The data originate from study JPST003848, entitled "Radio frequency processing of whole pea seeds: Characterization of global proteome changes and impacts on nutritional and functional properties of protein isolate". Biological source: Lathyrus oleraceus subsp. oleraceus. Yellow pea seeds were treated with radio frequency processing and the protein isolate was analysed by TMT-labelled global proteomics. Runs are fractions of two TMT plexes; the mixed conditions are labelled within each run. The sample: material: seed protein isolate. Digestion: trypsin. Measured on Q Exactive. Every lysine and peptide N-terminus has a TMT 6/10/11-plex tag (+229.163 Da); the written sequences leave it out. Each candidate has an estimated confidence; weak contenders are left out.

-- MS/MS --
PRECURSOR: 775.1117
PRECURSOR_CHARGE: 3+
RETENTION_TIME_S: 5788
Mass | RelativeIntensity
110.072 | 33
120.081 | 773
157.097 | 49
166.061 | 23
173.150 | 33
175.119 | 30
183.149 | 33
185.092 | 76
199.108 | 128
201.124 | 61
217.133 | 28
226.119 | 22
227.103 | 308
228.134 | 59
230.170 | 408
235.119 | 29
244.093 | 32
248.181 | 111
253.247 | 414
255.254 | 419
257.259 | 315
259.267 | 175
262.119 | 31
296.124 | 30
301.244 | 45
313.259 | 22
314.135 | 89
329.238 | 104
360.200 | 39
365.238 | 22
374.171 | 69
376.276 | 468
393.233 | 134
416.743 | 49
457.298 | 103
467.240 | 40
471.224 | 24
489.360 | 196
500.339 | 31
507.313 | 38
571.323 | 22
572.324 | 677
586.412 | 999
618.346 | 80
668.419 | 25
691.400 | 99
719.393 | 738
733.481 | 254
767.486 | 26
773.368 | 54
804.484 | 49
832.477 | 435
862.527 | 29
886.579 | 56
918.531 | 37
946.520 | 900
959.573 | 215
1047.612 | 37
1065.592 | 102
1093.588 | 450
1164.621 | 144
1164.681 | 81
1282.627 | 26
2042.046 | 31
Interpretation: VQDFLNFAISPEFPLK (confidence 99%)
Modified residues: only the fixed ones
Molecular formula: C106[13C]8H173N21[15N]2O28
Monoisotopic mass: 2322.3030 Da
Error: +4.4 ppm
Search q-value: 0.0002
Protein: Serine hydroxymethyltransferase (KIW84_015154, A0A9D5H0J0)
Location: 481-496
Annotated peaks:
376.276: y1+
489.360: y2+
586.412: y3+
733.481: y4+
862.527: y5+
959.573: y6+
329.238: b1+
457.298: b2+
572.324: b3+
719.393: b4+
832.477: b5+
946.520: b6+
1093.588: b7+
1164.621: b8+
301.244: a1+
691.400: a4+
804.484: a5+
918.531: a6+
1065.592: a7+
157.097: int. SP-CO
185.092: int. SP
199.108: int. PE-CO
201.124: int. IS
227.103: int. PE
228.134: int. LN
244.093: int. QD
262.119: int. NF
296.124: int. SPE-H2O
314.135: int. SPE
374.171: int. PEF
471.224: int. PEFP
120.081: immonium F
230.170: intact tag